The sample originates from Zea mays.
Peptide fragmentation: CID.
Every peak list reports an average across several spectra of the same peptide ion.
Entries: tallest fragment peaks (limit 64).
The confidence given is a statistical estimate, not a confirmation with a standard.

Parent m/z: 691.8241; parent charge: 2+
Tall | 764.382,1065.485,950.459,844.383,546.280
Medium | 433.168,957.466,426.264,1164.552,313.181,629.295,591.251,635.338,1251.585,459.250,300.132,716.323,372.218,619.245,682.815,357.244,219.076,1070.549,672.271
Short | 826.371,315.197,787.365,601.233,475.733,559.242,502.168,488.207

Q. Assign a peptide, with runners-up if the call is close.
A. MSVDWAFSSGPAK
Assignment confidence: 99%

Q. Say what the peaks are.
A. 219.076 = b2, 300.132 = b3-H2O, 315.197 = y3, 372.218 = y4, 433.168 = b4, 459.250 = y5, 475.733 = y9++, 488.207 = int SVDW, 546.280 = y6, 591.251 = a5, 601.233 = b5-H2O, 619.245 = b5, 672.271 = b6-H2O, 682.815 = p-H2O++, 764.382 = y8, 950.459 = y9, 1065.485 = y10, 1164.552 = y11, 1251.585 = y12

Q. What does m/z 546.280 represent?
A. m/z 546.280 corresponds to y6, i.e. the last 6 residues (SSGPAK), charge 1+.

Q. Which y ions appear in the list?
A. y3, y4, y5, y6, y8, y9, y10, y11 and y12.